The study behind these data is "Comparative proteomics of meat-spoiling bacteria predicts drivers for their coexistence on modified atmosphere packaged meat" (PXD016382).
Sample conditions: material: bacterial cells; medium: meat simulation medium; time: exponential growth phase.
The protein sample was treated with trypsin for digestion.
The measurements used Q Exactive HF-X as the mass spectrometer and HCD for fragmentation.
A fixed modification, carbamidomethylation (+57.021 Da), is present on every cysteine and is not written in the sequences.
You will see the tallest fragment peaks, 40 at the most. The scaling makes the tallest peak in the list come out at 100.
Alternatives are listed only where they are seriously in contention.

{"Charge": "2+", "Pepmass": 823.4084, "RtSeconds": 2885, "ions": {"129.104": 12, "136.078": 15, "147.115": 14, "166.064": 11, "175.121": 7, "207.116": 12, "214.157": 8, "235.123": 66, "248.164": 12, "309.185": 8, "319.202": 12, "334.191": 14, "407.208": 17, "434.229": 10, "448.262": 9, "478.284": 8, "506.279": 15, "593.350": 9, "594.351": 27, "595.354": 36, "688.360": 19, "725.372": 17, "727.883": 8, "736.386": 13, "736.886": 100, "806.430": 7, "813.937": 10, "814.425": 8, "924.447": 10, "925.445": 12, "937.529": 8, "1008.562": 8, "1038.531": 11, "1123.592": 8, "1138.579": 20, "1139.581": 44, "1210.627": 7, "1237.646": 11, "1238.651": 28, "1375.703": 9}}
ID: YASNSDALVYNGPFK 90%
Modified residues: none; Precursor error: +14.5 ppm; Intensity explained: 16%; Backbone bonds with an ion: 7 of 14; Stretches of unproven order: Y1-N4, L8-V9, Y10-N11, G12-F14
Ions assigned: 129.104: y1-18, 136.078: Y immonium, 147.115: y1, 207.116: a2, 448.262: y4, 725.372: y6, 937.529: y8, 1008.562: y9, 1123.592: y10, 1210.627: y11